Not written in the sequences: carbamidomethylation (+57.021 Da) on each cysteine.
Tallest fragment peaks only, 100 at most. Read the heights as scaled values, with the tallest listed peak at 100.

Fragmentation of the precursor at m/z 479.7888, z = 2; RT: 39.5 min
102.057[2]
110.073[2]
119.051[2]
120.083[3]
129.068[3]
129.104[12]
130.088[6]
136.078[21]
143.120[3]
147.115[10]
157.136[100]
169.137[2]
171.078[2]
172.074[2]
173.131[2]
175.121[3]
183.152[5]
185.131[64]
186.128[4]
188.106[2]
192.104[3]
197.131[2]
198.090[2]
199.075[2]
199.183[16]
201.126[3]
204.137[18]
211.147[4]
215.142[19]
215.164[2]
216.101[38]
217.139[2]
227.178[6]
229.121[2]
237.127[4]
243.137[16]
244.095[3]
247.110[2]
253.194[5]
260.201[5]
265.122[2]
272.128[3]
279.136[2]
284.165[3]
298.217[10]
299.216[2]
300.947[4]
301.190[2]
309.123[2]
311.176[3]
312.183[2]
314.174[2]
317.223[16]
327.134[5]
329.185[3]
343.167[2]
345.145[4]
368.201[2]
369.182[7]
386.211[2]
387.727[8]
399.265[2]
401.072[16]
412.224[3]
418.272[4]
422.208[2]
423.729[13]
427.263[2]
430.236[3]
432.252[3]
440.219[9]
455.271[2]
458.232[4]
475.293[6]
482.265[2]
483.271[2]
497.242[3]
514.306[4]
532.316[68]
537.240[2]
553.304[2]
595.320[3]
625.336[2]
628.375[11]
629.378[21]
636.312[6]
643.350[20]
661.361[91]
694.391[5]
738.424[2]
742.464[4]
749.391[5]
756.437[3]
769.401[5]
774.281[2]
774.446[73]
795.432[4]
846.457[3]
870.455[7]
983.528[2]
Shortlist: {"ALIEGGTLGK": "99%"}
PTMs: none | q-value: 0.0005
Fragment matches: 147.115 = y1; 204.137 = y2; 317.223 = y3; 418.272 = y4; 475.293 = y5; 532.316 = y6; 661.361 = y7; 774.446 = y8; 387.727 = y8++; 185.131 = b2; 298.217 = b3; 427.263 = b4; 129.104 = y1-H2O; 130.088 = y1-NH3; 186.128 = y2-H2O; 514.306 = y6-H2O; 643.350 = y7-H2O; 756.437 = y8-H2O; 157.136 = a2; 399.265 = a4; 197.131 = int TL-H2O; 198.090 = int GGT-H2O; 199.183 = int LI-CO; 215.142 = int TL; 216.101 = int GGT; 227.178 = int LI; 243.137 = int IE; 244.095 = int EGG; 329.185 = int GGTL; 345.145 = int EGGT; 102.057 = immonium E

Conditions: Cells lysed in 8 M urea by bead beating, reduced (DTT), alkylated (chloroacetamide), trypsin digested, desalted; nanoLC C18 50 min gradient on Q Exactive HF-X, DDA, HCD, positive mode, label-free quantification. Sample conditions: material: bacterial cells; medium: meat simulation medium; time: exponential growth phase. Cleavage enzyme: trypsin. Fragmentation by HCD; spectra measured on Q Exactive HF-X.